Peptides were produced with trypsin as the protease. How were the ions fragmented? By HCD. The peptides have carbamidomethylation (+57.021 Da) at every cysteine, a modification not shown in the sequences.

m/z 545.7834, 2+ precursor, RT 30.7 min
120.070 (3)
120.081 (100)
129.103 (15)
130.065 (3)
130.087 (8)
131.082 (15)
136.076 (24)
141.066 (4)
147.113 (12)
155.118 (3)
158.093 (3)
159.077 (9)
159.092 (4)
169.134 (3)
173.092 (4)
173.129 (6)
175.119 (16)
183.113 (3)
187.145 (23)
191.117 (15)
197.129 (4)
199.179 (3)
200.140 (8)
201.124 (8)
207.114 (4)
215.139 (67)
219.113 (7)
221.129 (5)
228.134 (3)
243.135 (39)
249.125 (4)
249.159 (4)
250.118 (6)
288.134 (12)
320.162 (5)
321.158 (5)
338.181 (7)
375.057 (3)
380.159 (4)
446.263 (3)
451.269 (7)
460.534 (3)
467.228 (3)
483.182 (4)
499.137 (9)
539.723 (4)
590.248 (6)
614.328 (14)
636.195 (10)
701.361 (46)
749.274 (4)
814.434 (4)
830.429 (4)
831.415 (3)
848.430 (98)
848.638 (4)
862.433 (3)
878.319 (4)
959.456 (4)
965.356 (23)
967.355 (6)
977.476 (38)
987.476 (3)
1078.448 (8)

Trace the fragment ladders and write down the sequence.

The precursor ion (m/z 545.7834, charge 2+) has a neutral mass of 1089.552 Da.

y ladder from the C-terminus, baseline water + proton = 19.018:
y1 175.119: +156.101 = R
y2 338.181: +163.062 = Y
y3 451.269: +113.088 = L/I
y4 614.328: +163.059 = Y
y5 701.361: +87.033 = S
y6 848.430: +147.069 = F
y7 977.476: +129.046 = E
Step from the final y ion to the whole peptide (MH+): 113.08 = L/I

The matched peptide reads IEFSYIYR and has a calculated mass of 1089.549 Da. These steps cannot tell L from I.

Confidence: very strong
Annotation: 120.081 immonium F; 136.076 immonium Y; 158.093 y1-NH3; 175.119 y1; 215.139 a2; 243.135 b2; 321.158 y2-NH3; 338.181 y2; 451.269 y3; 614.328 y4; 701.361 y5; 830.429 y6-H2O; 831.415 y6-NH3; 848.430 y6; 959.456 y7-H2O; 977.476 y7